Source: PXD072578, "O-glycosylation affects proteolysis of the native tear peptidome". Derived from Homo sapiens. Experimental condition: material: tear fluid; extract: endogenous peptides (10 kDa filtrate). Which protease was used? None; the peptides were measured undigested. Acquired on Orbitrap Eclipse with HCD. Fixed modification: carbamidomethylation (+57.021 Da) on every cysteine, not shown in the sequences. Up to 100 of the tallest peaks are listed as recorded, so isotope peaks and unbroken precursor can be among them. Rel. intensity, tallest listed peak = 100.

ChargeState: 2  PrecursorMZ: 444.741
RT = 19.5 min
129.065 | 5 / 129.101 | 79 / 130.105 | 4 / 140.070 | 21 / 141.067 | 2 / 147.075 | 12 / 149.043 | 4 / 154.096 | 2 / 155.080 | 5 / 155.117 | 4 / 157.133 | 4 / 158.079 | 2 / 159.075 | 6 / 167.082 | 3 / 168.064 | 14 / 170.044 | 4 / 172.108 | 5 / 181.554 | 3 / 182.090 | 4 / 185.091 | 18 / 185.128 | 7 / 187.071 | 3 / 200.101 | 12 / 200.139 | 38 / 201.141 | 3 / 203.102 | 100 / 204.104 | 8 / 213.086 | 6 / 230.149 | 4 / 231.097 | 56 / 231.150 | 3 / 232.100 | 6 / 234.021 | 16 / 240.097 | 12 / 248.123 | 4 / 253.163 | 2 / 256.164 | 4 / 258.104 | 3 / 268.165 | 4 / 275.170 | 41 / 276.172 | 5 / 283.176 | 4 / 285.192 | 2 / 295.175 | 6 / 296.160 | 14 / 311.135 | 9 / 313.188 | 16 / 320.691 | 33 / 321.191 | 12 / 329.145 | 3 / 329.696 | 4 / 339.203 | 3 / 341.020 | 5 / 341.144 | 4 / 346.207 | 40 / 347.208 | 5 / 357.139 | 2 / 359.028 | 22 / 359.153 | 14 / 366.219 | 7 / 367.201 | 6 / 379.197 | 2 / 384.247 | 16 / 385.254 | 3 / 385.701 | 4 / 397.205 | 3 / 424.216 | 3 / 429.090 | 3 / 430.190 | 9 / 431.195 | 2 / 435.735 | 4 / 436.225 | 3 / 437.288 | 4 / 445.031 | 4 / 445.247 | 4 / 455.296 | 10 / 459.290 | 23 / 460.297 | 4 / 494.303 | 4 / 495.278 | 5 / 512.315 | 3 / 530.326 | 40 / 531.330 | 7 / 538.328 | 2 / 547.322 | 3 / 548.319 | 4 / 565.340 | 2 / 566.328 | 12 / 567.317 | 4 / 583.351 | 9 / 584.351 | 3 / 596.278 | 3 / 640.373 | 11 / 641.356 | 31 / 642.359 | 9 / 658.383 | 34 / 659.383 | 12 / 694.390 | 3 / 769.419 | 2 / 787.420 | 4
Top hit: TEQALAKAG
Assignment confidence: 0.99
Alternatives: none close
Modified residues: none
Elemental formula: C37H65N11O14
Matched intensity: 57%
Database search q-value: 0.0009
Taxon: Homo sapiens
Identified fragments: 129.07: y2-H2O, 147.08: y2, 157.13: int(AL-CO), 172.11: int(QA-CO), 185.13: int(AL), 200.10: int(QA), 200.14: int(AK), 201.14: int(AK) iso1, 203.10: a2, 204.10: a2 iso1, 213.09: b2-H2O, 230.15: y5(2+), 231.10: b2, 232.10: b2 iso1, 256.16: int(ALA), 275.17: y3, 276.17: y3 iso1, 311.14: int(EQA-H2O), 313.19: int(QAL), 329.15: int(EQA), 329.70: y7(2+), 341.14: b3-H2O, 346.21: y4, 347.21: y4 iso1, 359.15: b3, 385.70: y8-NH3(2+), 430.19: b4, 431.20: b4 iso1, 435.74: p-H2O(2+), 436.23: p-NH3(2+), 459.29: y5, 460.30: y5 iso1, 530.33: y6, 531.33: y6 iso1, 641.36: y7-NH3, 642.36: y7-NH3 iso1, 658.38: y7, 659.38: y7 iso1, 769.42: y8-H2O, 787.42: y8